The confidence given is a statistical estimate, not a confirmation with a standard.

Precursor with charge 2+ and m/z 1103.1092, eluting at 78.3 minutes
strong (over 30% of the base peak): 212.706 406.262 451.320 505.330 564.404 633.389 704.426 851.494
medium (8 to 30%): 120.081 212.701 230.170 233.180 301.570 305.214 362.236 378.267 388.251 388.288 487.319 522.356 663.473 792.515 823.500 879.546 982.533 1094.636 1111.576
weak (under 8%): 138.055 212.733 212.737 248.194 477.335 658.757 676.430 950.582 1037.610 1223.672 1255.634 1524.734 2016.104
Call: [TMTpro]-TVQAFMEGSASEVLK[TMTpro], confident
Modified residues: a TMTpro tag on the N-terminus and a TMTpro tag on K15 | Elemental formula: C85[13C]14H163N19[15N]4O30S | Calculated monoisotopic mass: 2204.2008 Da | Precursor mass error: +1.4 ppm | Explained intensity: 73% | Cleavages seen: 14 of 14 | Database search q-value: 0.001 | Order not fixed by the main ion series: none
Assigned peaks: 120.081 (immonium F); 305.214 (whole tag); 378.267 (a1); 406.262 (b1); 451.320 (y1); 477.335 (a2); 487.319 (b2-H2O); 505.330 (b2); 564.404 (y2); 633.389 (b3); 663.473 (y3); 676.430 (a4); 704.426 (b4); 792.515 (y4); 823.500 (a5); 851.494 (b5); 879.546 (y5); 950.582 (y6); 982.533 (b6); 1037.610 (y7); 1094.636 (y8); 1111.576 (b7); 1223.672 (y9); 1255.634 (b9); 1524.734 (b12-H2O)

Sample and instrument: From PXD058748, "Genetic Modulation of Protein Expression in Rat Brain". The biological source of the sample is Rattus norvegicus. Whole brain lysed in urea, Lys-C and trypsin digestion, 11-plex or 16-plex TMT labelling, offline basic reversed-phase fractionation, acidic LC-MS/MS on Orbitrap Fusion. The sample: material: whole brain. The protease here was trypsin. Data were collected with HCD fragmentation on Orbitrap Fusion.